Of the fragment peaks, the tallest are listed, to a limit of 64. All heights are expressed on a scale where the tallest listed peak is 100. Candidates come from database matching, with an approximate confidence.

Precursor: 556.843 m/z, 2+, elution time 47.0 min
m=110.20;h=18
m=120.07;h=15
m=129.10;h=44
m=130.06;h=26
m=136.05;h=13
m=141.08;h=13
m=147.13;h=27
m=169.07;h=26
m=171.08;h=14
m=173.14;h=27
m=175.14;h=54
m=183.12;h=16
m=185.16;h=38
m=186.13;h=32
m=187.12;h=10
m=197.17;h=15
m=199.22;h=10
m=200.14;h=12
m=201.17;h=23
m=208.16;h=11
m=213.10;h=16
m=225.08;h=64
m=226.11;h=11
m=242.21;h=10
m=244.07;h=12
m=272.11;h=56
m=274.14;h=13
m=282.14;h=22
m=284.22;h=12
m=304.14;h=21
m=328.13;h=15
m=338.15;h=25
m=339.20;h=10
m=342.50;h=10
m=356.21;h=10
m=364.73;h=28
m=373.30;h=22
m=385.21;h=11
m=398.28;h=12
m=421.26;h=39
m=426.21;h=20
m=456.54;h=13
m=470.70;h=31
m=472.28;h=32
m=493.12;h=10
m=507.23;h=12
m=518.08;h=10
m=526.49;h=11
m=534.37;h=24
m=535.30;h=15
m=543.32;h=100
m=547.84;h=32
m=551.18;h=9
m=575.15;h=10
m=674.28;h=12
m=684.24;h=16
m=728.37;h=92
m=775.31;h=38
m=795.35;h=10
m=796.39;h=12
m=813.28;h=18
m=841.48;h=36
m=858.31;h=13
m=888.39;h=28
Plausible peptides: {"GDVLK(+57.02)AVVVR": "highly likely"}
Modifications: carbamidomethylation on K5; Chemical formula: C49H89N15O14; Explained intensity: 40%; Bonds covered: 8 of 9; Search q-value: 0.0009; Observed mass: 1111.671 Da; Order taken from the database: G1-D2
Explained peaks: 175.14 = y1, 274.14 = y2, 373.30 = y3, 472.28 = y4, 543.32 = y5, 728.37 = y6, 364.73 = y6++, 841.48 = y7, 421.26 = y7++, 470.70 = y8++, 173.14 = b2, 272.11 = b3, 385.21 = b4, 244.07 = a3, 547.84 = parent-H2O++

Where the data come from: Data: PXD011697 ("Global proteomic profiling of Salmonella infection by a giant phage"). The sample was prepared from Salmonella phage SPN3US. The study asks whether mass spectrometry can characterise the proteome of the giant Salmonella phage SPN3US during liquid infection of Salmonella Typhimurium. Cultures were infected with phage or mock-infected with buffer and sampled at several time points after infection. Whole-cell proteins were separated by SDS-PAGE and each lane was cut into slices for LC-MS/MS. The digest was prepared with trypsin. The instrument was Orbitrap Fusion Lumos. Fragment tolerance: 0.5 m/z.